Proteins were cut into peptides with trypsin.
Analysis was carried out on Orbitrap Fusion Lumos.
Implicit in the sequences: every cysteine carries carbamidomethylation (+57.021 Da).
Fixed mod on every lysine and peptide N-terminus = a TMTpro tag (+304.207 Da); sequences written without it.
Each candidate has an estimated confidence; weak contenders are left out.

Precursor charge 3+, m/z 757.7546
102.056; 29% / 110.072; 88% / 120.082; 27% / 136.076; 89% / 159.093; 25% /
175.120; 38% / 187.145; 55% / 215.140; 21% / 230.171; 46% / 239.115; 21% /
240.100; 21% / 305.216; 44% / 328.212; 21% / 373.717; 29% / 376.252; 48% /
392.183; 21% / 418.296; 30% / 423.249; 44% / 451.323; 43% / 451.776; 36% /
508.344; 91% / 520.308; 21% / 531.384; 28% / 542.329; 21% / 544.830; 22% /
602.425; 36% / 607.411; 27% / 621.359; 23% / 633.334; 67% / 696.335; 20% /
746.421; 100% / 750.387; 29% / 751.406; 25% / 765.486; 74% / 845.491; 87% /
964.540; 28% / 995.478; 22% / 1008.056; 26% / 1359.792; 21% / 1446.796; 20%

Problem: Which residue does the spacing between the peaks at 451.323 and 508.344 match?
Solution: The interval measures 57.021 and matches glycine (G), residue mass 57.021.

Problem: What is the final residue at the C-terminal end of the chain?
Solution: Lysine (K)

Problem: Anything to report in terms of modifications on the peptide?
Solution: Negative.

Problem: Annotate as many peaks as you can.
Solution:
| m/z | ion |
|---|---|
| 451.323 | y1 +K |
| 508.344 | y2 +G |
| 607.411 | y3 +V |
| 376.252 | b1 +A |
| 633.334 | b3 +PC |
| 746.421 | b4 +I |
| 845.491 | b5 +V |
| 392.183 | YID internal |
| 102.056 | imm. E |
| 136.076 | imm. Y |
| 305.216 | intact tag |

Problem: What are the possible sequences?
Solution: APCIVYIDEIDAVGK
Reliability: 90%